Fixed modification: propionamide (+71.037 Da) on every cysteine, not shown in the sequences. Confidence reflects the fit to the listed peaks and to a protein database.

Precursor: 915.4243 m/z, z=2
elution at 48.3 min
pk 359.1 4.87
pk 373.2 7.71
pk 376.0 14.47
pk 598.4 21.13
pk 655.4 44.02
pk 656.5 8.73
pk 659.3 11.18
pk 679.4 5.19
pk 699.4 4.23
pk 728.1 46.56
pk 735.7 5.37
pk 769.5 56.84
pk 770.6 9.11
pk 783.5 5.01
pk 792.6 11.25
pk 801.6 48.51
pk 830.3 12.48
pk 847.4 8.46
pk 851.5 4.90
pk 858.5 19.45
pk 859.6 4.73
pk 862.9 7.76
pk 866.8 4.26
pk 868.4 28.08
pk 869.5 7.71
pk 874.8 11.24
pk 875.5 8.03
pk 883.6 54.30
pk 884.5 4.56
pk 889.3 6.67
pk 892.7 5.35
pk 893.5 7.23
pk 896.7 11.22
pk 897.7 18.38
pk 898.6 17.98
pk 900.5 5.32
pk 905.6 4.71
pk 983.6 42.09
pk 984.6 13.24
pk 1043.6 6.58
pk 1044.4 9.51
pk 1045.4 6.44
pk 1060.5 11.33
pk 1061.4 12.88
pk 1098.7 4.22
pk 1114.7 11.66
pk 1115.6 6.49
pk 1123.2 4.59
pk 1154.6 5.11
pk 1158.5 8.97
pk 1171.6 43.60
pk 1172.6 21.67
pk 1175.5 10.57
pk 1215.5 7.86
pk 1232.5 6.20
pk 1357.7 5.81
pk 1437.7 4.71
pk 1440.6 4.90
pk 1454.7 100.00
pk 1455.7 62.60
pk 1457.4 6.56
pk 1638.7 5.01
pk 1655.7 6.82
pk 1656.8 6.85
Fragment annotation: y3 = 373.2, y6 = 598.4, y7 = 655.4, y8 = 769.5, y9 = 868.4, y10 = 983.6, y11 = 1114.7, y12 = 1171.6, y13 = 1357.7, y13^2 = 679.4, y14 = 1454.7, y14^2 = 728.1, y15^2 = 801.6, y16^2 = 858.5, b3 = 376.0, b5 = 659.3, b7 = 847.4, b9 = 1061.4, b10 = 1175.5, b11 = 1232.5, b16 = 1655.7, y9-NH3 = 851.5, y12-NH3 = 1154.6, y14-NH3 = 1437.7, y15-H2O^2 = 792.6, b3-NH3 = 359.1, b7-NH3 = 830.3, b9-NH3 = 1044.4, b10-NH3 = 1158.5, b11-NH3 = 1215.5, b14-NH3 = 1440.6, b16-NH3 = 1638.7, y7+i = 656.5, y8+i = 770.6, y9+i = 869.5, y10+i = 984.6, b9-NH3+i = 1045.4, y11+i = 1115.6, y12+i = 1172.6, y14+i = 1455.7, b16+i = 1656.8
Proposed sequence: NNM(ox)PWGMDVNGPGAVVR
Certainty: 99%
Alternative assignments: none
Modified residues: oxidation on M3; Calculated monoisotopic mass: 1828.8349 Da; Bonds covered: 13 of 16

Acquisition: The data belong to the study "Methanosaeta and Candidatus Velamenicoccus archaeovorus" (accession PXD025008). The sample: run type: fraction series; organism: Methanosaeta and Candidatus Velamenicoccus archaeovorus (enrichment culture); material: cells; medium: methanogenic medium with limonene as carbon source; extract: 10 000 S pellet (10kS cells); fraction: gel slice 02. For digestion, trypsin was used. Peptides were fragmented with CID and the spectra were recorded on LTQ Orbitrap Velos. Fragment masses are of low resolution, good to about 0.5 m/z.